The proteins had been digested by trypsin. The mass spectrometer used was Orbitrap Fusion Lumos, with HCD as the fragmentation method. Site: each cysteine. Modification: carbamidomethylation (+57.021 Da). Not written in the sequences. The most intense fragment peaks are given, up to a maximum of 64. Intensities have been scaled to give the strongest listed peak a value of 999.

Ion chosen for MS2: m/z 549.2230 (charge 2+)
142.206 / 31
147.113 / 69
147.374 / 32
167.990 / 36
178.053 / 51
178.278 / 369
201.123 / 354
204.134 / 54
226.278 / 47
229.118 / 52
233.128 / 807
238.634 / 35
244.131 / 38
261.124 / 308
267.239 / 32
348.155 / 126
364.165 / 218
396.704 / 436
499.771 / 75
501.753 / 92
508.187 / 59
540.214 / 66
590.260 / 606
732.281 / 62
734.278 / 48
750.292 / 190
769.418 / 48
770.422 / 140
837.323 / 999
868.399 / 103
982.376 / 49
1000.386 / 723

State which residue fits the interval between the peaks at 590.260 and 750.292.
A gap of 160.032 fits cysteine (C) with carbamidomethylation, residue mass 160.031.

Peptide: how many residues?
Its length is 9 residues.

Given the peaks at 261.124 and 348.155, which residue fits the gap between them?
Observed difference: 87.031. Matching residue: serine (S). Residue mass: 87.032.

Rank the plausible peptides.
1. PYSCPECGK	0.99

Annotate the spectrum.
  837.323 y7
  233.128 a2
  1000.386 y8
  590.260 y5
  261.124 b2
  364.165 y3
  750.292 y6
  348.155 b3
  147.113 y1
  540.214 p-H2O^2+
  732.281 y6-H2O
  508.187 b4
  204.134 y2
  982.376 y8-H2O
  734.278 b6

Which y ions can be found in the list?
y1, y2, y3, y5, y6, y7 and y8.

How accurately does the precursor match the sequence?
Referenced to the computed m/z of 549.2232, the error is -0.3 ppm.

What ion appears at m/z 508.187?
m/z 508.187 is b4: the first 4 residues (PYSC), charge 1+.

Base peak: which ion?
mz=837.323; ion=y7; description=the last 7 residues (SCPECGK), charge 1+